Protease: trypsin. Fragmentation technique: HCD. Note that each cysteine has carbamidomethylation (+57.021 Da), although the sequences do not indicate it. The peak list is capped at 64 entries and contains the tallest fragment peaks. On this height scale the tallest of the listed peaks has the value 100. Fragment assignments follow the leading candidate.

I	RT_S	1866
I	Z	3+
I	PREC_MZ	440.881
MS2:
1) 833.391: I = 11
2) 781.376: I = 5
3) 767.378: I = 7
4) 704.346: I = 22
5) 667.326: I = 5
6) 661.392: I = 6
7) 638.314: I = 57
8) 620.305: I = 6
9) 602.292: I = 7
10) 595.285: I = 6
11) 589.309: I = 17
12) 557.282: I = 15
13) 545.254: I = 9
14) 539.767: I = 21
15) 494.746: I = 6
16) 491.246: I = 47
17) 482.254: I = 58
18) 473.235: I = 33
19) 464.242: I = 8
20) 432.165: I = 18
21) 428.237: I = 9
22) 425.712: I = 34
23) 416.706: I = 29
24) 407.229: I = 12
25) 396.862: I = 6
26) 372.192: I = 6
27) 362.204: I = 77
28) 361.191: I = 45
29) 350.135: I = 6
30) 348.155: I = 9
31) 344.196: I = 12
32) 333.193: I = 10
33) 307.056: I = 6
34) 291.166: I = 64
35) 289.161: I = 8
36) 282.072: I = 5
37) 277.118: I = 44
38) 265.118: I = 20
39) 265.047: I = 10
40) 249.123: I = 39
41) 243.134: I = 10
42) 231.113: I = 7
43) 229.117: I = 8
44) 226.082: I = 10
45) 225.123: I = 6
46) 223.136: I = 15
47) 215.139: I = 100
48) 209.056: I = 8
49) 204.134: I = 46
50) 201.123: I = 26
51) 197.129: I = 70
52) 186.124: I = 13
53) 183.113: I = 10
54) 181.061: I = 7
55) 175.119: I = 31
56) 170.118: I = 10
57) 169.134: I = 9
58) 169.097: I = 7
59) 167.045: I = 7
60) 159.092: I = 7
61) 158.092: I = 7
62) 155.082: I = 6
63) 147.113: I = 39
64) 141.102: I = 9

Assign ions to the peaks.
175.12 = y1 +R, 289.16 = y2 +N, 223.14 = y3++ +R, 361.19 = y5++ +FE, 425.71 = y6++ +E, 482.25 = y7++ +L, 539.77 = y8++ +D, 158.09 = y1-NH3, 428.24 = y3-NH3, 557.28 = y4-NH3, 704.35 = y5-NH3, 833.39 = y6-NH3, 416.71 = y6-H2O++, 595.29 = y9-NH3++, 226.08 = b2-NH3

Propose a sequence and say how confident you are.
NQDLEFERNR (99%)

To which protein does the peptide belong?
Cytoplasmic aconitate hydratase (ACO1, A0A9L0STE1), residues 259 to 268.